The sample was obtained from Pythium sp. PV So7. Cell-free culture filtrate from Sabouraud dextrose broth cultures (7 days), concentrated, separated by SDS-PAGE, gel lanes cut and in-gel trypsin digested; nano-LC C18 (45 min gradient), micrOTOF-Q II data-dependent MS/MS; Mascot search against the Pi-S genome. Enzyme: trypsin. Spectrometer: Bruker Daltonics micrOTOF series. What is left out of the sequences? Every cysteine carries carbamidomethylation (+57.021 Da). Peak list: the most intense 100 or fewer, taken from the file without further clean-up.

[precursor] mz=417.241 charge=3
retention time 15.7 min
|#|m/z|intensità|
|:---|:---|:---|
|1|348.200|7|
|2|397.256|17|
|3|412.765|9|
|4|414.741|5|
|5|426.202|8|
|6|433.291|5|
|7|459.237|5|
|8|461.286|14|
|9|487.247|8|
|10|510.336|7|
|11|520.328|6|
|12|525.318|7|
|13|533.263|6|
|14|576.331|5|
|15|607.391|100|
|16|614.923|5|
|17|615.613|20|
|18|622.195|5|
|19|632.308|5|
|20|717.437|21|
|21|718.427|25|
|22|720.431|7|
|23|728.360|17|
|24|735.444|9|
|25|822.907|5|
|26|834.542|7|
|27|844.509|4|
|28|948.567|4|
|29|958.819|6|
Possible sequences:
  AETNVQPLHLK [0.99]
Mods: none
Chemical formula: C55H92N16O17
Calculated mass: 1248.6826 Da
Share of listed intensity explained: 57%
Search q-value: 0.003
Observed mass: 1248.701 Da
Cleavage: one end was not made by the enzyme
Order not shown by the fragments: A1-E2, N4-V5, H9-K11
Explained peaks:
607.391 → y5
718.427 → y6-NH3
397.256 → y3
461.286 → int. PLHL
735.444 → y6
487.247 → b9-NH3++
525.318 → y9++
510.336 → y4
348.200 → int. PLH
948.567 → y8